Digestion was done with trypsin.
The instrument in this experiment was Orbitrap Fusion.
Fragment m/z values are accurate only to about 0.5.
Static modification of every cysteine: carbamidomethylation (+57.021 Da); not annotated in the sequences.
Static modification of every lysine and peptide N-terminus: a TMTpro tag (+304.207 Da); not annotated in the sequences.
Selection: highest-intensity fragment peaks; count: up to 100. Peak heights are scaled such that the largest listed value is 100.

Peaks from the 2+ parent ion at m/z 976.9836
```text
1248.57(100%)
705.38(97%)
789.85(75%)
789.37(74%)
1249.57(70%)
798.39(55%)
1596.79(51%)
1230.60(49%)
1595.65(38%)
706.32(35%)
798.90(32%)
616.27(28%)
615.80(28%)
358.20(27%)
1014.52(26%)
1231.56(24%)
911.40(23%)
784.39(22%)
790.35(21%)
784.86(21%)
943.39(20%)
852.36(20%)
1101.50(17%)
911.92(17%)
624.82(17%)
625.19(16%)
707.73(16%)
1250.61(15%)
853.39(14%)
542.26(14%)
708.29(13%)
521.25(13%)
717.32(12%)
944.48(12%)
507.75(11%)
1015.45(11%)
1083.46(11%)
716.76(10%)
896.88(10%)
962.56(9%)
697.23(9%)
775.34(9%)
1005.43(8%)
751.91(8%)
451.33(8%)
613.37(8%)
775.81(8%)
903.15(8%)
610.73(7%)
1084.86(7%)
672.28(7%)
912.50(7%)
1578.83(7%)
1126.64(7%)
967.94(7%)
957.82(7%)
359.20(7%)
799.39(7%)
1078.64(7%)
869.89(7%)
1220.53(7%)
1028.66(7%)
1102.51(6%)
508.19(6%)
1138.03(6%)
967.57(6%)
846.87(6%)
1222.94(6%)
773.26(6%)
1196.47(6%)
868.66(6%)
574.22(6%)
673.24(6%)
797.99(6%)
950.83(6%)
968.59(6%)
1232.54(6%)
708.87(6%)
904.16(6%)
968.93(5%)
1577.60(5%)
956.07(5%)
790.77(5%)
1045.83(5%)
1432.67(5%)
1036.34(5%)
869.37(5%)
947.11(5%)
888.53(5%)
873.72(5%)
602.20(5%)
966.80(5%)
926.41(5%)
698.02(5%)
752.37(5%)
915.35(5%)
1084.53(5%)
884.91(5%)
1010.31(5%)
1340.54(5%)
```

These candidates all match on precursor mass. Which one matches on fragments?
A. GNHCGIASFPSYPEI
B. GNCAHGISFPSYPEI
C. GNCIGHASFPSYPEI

GNHCGIASFPSYPEI, listed as A. Matched b and y ions per candidate: 21 for A, 17 for B and 19 for C.

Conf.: 0.99
Peak identities: 358.20 -> y3 | 359.20 -> y3 M+1 | 507.75 -> b7++ | 521.25 -> y4 | 613.37 -> b3 | 624.82 -> b9++ | 705.38 -> y6 | 706.32 -> y6 M+1 | 773.26 -> b4 | 798.39 -> b12++ | 852.36 -> y7 | 911.40 -> b14++ | 915.35 -> a6 | 926.41 -> b6-NH3 | 943.39 -> b6 | 944.48 -> b6 M+1 | 967.94 -> precursor-H2O++ | 1014.52 -> b7 | 1015.45 -> b7 M+1 | 1083.46 -> b8-H2O | 1101.50 -> b8 | 1102.51 -> b8 M+1 | 1220.53 -> a9 | 1230.60 -> b9-H2O | 1248.57 -> b9 | 1249.57 -> b9 M+1 | 1340.54 -> y12 | 1432.67 -> b11 | 1595.65 -> b12